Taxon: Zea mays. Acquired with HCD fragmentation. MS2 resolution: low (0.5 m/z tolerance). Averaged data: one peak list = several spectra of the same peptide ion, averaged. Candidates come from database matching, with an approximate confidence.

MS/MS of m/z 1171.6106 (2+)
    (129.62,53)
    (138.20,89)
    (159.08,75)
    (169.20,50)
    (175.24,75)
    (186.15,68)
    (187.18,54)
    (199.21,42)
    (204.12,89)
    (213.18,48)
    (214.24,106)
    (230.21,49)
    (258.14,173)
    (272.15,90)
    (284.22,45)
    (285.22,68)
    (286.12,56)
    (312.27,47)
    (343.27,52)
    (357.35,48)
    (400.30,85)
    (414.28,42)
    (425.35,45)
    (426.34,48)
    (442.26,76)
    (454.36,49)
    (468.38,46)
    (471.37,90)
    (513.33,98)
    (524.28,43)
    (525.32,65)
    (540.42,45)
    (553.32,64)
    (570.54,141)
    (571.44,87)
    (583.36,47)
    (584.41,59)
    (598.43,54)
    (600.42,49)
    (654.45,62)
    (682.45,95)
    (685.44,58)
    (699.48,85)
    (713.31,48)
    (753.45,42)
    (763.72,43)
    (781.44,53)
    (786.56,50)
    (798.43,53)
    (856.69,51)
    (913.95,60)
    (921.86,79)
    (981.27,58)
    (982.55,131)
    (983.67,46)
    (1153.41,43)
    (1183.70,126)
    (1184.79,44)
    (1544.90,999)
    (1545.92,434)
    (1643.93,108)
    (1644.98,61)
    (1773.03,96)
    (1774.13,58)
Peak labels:
| m/z | ion |
|---|---|
| 175.24 | y1 +R |
| 272.15 | y2 +P |
| 400.30 | y3 +Q |
| 513.33 | y4 +L |
| 584.41 | y5 +A |
| 685.44 | y6 +T |
| 786.56 | y7 +T |
| 982.55 | y9 +PV |
| 1183.70 | y11 +SN |
| 1544.90 | y14 +PTY |
| 1643.93 | y15 +V |
| 1773.03 | y16 +E |
| 258.14 | b2 +AW |
| 357.35 | b3 +V |
| 471.37 | b4 +N |
| 570.54 | b5 +V |
| 699.48 | b6 +E |
| 798.43 | b7 +V |
| 583.36 | y11-H2O²⁺ |
| 454.36 | b4-NH3 |
| 553.32 | b5-NH3 |
| 682.45 | b6-NH3 |
| 781.44 | b7-NH3 |
| 230.21 | a2 |
| 159.08 | imm W |
| 983.67 | y9 13C |
| 1184.79 | y11 13C |
| 1545.92 | y14 13C |
| 1644.98 | y15 13C |
| 1774.13 | y16 13C |
Peptide call: AWVNVEVPTYSNPVTTALQPR [99%]
Mods: none
Bonds covered: 15 of 20